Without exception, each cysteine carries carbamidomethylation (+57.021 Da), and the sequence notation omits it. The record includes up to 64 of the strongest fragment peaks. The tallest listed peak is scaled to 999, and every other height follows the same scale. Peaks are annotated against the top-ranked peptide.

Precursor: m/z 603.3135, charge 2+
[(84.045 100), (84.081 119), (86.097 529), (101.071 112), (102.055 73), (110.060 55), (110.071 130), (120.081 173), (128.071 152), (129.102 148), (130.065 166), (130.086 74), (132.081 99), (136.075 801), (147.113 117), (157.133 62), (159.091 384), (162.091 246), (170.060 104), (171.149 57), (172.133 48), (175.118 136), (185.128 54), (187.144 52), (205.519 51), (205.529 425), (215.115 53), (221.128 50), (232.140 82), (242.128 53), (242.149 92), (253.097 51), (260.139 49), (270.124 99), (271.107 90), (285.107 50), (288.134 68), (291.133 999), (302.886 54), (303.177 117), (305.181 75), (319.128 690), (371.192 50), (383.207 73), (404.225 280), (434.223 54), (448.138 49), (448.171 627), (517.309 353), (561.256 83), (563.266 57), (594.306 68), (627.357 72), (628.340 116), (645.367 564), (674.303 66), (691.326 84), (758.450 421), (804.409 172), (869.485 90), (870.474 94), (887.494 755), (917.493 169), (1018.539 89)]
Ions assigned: {"y1": 175.12, "y2": 232.14, "y3": 303.18, "y4": 404.23, "y5": 517.31, "y6": 645.37, "y7": 758.45, "y8": 887.49, "b2": 319.13, "b3": 448.17, "b4": 561.26, "y2-NH3": 215.12, "y6-H2O": 627.36, "y6-NH3": 628.34, "y8-H2O": 869.49, "y8-NH3": 870.47, "a1": 162.09, "a2": 291.13, "prec-H2O++": 594.31, "int(LQ)": 242.15, "int(ELQ)": 371.19, "Imm-E-H2O": 84.05, "Imm-L/I": 86.10, "Imm-Q": 101.07, "Imm-E": 102.06, "Imm-Y": 136.08}
Sequence: (+26)-YEELQITAGR 85%; alternatively another sequence or form 15%
Modifications: an acetaldehyde adduct on the N-terminus
Theoretical neutral mass: 1204.6088 Da
Backbone bonds with an ion: 8 of 9
Measured neutral mass: 1204.612 Da

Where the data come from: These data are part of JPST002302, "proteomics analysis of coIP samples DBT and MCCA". organism=Mus musculus. Sample conditions: treatment: IgG control pull-down. Digest: trypsin. Fragment spectra were generated by HCD and measured on Q Exactive.